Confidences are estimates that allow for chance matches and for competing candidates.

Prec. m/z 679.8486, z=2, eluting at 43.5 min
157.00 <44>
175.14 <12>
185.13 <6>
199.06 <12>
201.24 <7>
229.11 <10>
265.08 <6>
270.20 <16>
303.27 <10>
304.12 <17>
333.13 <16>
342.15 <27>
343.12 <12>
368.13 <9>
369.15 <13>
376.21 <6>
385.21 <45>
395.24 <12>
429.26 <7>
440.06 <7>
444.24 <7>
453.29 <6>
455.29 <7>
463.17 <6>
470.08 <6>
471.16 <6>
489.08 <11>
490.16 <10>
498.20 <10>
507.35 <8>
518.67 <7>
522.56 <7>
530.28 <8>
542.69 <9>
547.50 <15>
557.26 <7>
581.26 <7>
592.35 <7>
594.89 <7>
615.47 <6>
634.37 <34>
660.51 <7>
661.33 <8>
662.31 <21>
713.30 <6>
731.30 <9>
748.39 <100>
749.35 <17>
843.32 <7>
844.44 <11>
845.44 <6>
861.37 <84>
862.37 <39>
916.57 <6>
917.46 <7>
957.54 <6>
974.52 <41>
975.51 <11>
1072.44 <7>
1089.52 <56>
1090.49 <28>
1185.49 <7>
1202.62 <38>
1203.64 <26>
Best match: [Carbamyl]-ILDIINSNEER (highly likely)
Modifications: carbamylation on the N-terminus | Elemental formula: C56H95N17O22 | Precursor mass error: -0.8 ppm | Explained intensity: 65% | Backbone bonds with an ion: 8 of 10 | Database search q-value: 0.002 | Measured neutral mass: 1357.683 Da
Peak annotations:
157.00 <44> [b1]
175.14 <12> [y1]
185.13 <6> [?]
199.06 <12> [?]
201.24 <7> [?]
229.11 <10> [?]
265.08 <6> [?]
270.20 <16> [b2]
303.27 <10> [?]
304.12 <17> [y2]
333.13 <16> [?]
342.15 <27> [?]
343.12 <12> [?]
368.13 <9> [?]
369.15 <13> [?]
376.21 <6> [?]
385.21 <45> [b3]
395.24 <12> [?]
429.26 <7> [?]
440.06 <7> [?]
444.24 <7> [?]
453.29 <6> [?]
455.29 <7> [?]
463.17 <6> [?]
470.08 <6> [?]
471.16 <6> [?]
489.08 <11> [?]
490.16 <10> [?]
498.20 <10> [b4]
507.35 <8> [?]
518.67 <7> [?]
522.56 <7> [?]
530.28 <8> [y4-NH3]
542.69 <9> [?]
547.50 <15> [?]
557.26 <7> [?]
581.26 <7> [?]
592.35 <7> [?]
594.89 <7> [?]
615.47 <6> [?]
634.37 <34> [y5]
660.51 <7> [?]
661.33 <8> [?]
662.31 <21> [?]
713.30 <6> [?]
731.30 <9> [y6-NH3]
748.39 <100> [y6]
749.35 <17> [y6 isotope]
843.32 <7> [y7-H2O]
844.44 <11> [y7-NH3]
845.44 <6> [y7-NH3 isotope]
861.37 <84> [y7]
862.37 <39> [y7 isotope]
916.57 <6> [?]
917.46 <7> [?]
957.54 <6> [y8-NH3]
974.52 <41> [y8]
975.51 <11> [y8 isotope]
1072.44 <7> [y9-NH3]
1089.52 <56> [y9]
1090.49 <28> [y9 isotope]
1185.49 <7> [?]
1202.62 <38> [y10]
1203.64 <26> [y10 isotope]

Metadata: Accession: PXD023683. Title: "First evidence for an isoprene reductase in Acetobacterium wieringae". Recorded for this sample: organism: enrichment culture (Acetobacterium wieringae and Comamonas sp.); material: cells; medium: H2/bicarbonate minimal medium; treatment: no isoprene; time: 10 days. The sample was digested using trypsin. Acquired on Orbitrap Fusion Lumos with HCD. Fragment tolerance: 0.5 m/z.